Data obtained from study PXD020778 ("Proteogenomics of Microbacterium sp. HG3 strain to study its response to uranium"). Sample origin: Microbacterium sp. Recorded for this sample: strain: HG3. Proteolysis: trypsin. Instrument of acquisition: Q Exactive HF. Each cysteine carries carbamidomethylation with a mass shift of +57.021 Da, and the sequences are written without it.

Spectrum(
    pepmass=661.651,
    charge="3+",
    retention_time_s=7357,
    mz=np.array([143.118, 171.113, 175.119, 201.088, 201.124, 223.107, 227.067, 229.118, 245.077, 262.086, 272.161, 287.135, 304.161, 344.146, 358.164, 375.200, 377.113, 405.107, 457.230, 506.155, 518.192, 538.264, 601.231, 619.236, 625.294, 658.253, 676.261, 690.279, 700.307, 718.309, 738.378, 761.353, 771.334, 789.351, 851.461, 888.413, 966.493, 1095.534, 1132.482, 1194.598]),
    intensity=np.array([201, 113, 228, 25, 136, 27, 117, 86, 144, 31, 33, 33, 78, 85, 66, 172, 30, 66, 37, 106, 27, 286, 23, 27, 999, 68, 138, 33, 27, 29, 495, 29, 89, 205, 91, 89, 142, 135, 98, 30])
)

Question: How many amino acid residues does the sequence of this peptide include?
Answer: 17 residues in total.

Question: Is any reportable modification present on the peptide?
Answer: The answer is no.

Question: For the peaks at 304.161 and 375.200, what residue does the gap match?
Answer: The match is alanine (A): gap 71.039, residue mass 71.037.

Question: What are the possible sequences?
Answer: AVTCDEIVEDLLSYAER - almost certain

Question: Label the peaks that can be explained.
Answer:
625.294: y5
738.378: y6
538.264: y4
175.119: y1
789.351: b7
143.118: a2
375.200: y3
245.077: int DE
966.493: y8
676.261: b6
201.124: int VT
1095.534: y9
227.067: int DE-H2O
171.113: b2
506.155: int TCDE
1132.482: b10
851.461: y7
888.413: b8
771.334: b7-H2O
229.118: int VE
344.146: int VED
304.161: y2
658.253: b6-H2O
405.107: int CDE
358.164: int DEI
457.230: int DEIV
287.135: y2-NH3
272.161: b3
262.086: int TC
377.113: int TCD
1194.598: y10
761.353: a7
518.192: int CDEI
201.088: int AE

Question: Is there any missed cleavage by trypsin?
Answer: None.

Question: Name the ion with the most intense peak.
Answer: The annotation at m/z 625.294 is y5, which stands for the last 5 residues (SYAER), charge 1+.

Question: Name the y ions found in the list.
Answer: y1, y2, y3, y4, y5, y6, y7, y8, y9 and y10.